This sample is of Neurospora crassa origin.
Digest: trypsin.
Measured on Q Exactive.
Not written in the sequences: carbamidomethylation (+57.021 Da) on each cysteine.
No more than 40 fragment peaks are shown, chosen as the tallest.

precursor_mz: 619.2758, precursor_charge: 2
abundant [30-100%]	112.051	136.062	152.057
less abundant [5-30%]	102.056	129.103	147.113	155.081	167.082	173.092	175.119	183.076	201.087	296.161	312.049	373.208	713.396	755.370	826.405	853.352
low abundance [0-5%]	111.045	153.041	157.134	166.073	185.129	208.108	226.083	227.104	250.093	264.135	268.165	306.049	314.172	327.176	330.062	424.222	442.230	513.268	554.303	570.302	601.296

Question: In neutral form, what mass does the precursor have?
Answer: It comes to 1236.537 Da, via (m/z − 1.00728) × 2.

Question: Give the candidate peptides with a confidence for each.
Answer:
1. EALAGANAS[Phospho]PEK 0.99

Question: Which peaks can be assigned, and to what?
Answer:
mz,ion
102.056,a1
129.103,y1-H2O
147.113,y1
173.092,a2
183.076,b2-H2O
201.087,b2
296.161,b3-H2O
314.172,b3
373.208,y3
424.222,b5-H2O
442.230,b5
513.268,b6
755.370,y8-H3PO4
826.405,y9-H3PO4
853.352,y8

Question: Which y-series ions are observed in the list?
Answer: y1, y3 and y8.

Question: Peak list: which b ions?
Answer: b2, b3, b5 and b6.